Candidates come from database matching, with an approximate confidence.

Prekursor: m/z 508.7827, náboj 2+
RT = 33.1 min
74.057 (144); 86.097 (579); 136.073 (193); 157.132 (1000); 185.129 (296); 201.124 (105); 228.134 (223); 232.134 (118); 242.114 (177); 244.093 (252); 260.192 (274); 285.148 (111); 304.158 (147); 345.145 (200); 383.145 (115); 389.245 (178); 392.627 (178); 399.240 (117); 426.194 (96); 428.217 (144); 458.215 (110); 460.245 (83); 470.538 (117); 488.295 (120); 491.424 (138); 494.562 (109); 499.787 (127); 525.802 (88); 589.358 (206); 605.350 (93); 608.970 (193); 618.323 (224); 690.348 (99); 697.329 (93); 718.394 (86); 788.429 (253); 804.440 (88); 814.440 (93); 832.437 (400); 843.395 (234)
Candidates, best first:
1) AINETVELK: 95%
Mods: none
Monoisotopic mass: 1015.5550 Da
Matched intensity: 52%
Bond coverage: 5 of 8
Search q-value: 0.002
Source protein: Dynamin-related protein 5A (L484_002239, W9RMA5)
Precursor neutral mass: 1015.551 Da
Residues the ladder does not order: A1-I2, T5-V6, L8-K9
Peak annotations:
| m/z | ion |
|---|---|
| 86.097 | Imm-L/I |
| 157.132 | a2 |
| 185.129 | b2 |
| 201.124 | TV internal |
| 228.134 | IN internal |
| 244.093 | NE internal |
| 260.192 | y2 |
| 389.245 | y3 |
| 428.217 | b4 |
| 499.787 | parent-H2O++ |
| 589.358 | y5 |
| 718.394 | y6 |
| 814.440 | y7-H2O |
| 832.437 | y7 |

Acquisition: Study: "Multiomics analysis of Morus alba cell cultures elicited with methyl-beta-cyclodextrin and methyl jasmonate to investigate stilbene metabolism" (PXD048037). The material is from Morus alba. Sample details: material: suspension culture cells; extract: total protein, phenol extraction, tryptic digest; treatment: control (unelicited); time: 72 h. The peptides result from digestion with trypsin. Spectra were acquired by CID fragmentation; the instrument was 6550 iFunnel Q-TOF LC/MS.